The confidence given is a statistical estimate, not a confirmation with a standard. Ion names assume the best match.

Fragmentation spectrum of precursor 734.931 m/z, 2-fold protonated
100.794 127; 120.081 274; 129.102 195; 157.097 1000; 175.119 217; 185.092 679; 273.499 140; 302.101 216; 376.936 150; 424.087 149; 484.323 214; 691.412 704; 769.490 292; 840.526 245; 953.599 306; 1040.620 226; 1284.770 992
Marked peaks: 175.119 = y1, 484.323 = y4, 769.490 = y7, 840.526 = y8, 1284.770 = y12, 691.412 = y13²⁺, 185.092 = b2, 157.097 = a2, 120.081 = F immonium
Call: SPPFSLATALPVLR (99%)
PTMs: none
Elemental formula: C69H113N17O18
Explained intensity: 75%
Protein: UBX domain-containing protein 2A (UBXN2A, P68543)
Taxon: Homo sapiens
Residues whose order the peaks leave open: P3-L6, T8-L10, P11-L13

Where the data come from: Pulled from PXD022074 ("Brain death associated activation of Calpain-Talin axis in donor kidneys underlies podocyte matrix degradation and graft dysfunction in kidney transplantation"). Taxonomy: Homo sapiens. Recorded for this sample: run type: fraction series; material: kidney cortex biopsy, pooled; fraction: gel slice 18. Proteins were subjected to digestion with trypsin. Instrument = Q Exactive HF.